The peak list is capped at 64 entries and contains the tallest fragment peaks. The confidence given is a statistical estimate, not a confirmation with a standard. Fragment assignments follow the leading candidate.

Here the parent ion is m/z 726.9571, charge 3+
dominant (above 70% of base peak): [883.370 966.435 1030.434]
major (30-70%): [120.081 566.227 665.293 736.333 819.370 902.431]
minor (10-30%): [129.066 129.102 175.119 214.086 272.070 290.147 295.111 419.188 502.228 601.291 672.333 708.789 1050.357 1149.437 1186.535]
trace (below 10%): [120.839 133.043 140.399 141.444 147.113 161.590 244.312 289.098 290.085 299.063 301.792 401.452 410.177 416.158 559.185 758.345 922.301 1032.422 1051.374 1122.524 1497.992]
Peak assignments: 175.119: y1+; 290.147: y2+; 419.188: y3+; 566.227: y4+; 665.293: y5+; 736.333: y6+; 883.370: y7+; 1030.434: y8+; 1186.535: y10+; 290.085: b2+; 922.301: b8+; 1050.357: b10+; 1149.437: b11+; 502.228: y4-CH4SO+; 672.333: y6-CH4SO+; 819.370: y7-CH4SO+; 966.435: y8-CH4SO+; 1122.524: y10-CH4SO+; 272.070: b2-H2O+; 559.185: b5-H2O+; 129.066: internal GA; 289.098: internal QC[Carbamidomethyl]; 295.111: internal FM[Oxidation]; 120.081: immonium F; 133.043: immonium C(cam)
Likeliest peptide: EC[Carbamidomethyl]TGEQC[Carbamidomethyl]GAGVFM[Oxidation]AVM[Oxidation]EDR 0.99
Chemical formula: C85H135N25O34S4 | Bonds covered: 12 of 18 | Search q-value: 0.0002 | Neutral mass: 2177.849 Da | Order not fixed by the main ion series: E1-C2, T3-G8

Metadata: Organisms in this study: Spodoptera frugiperda and Trichoplusia ni. Sample details: strain: High Five; material: cells; extract: tryptic peptides, high pH reversed-phase prefractionated; method: MaxQuant Andromeda peak list, HCD FTMS. Proteolysis: trypsin. The software merged each recognised isotope cluster into one peak at charge 1.